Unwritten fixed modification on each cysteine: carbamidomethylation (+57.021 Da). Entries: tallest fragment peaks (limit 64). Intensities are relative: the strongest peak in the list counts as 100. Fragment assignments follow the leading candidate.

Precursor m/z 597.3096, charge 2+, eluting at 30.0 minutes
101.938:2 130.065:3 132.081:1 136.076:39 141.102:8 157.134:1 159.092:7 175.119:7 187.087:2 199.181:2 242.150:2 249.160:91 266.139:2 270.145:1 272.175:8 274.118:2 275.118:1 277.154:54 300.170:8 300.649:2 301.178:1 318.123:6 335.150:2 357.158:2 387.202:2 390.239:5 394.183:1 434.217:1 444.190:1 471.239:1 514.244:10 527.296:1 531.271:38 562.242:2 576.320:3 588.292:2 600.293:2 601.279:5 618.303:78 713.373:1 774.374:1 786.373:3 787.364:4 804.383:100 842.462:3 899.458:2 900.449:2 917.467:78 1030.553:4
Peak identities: {"y1 +R": 175.119, "y2 +C": 335.150, "y3 +V": 434.217, "y4 +P": 531.271, "y4++": 266.139, "y5 +S": 618.303, "y6 +W": 804.383, "y7 +I": 917.467, "y8 +I": 1030.553, "b2 +YI": 277.154, "b3 +I": 390.239, "b4 +W": 576.320, "y2-NH3": 318.123, "y4-NH3": 514.244, "y5-H2O": 600.293, "y5-NH3": 601.279, "y5-H2O++": 300.649, "y6-H2O": 786.373, "y6-NH3": 787.364, "y6-NH3++": 394.183, "y7-H2O": 899.458, "a2": 249.160, "internal-IW-CO": 272.175, "internal-WS": 274.118, "internal-IW": 300.170, "internal-PVC": 357.158, "internal-IWS": 387.202, "internal-SPVC": 444.190, "imm Y": 136.076, "imm W": 159.092}
Interpretation: YIIWSPVCR (confidence 99%)
Modifications: only the fixed ones
Molecular formula: C56H84N14O13S
Calculated mass: 1192.6063 Da
Cleavages seen: 8 of 8
Protein match: Glutathione peroxidase 1 (Gpx1, P11352)
Location: 147-155
Measured neutral mass: 1192.605 Da
Order not fixed by the main ion series: none

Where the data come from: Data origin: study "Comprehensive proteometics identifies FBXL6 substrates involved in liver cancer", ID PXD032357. This sample is of Mus musculus origin. Conditions of this sample: material: liver tissue; health: normal tissue. Protein digestion was performed with trypsin. Run on Orbitrap Fusion, fragmented with HCD.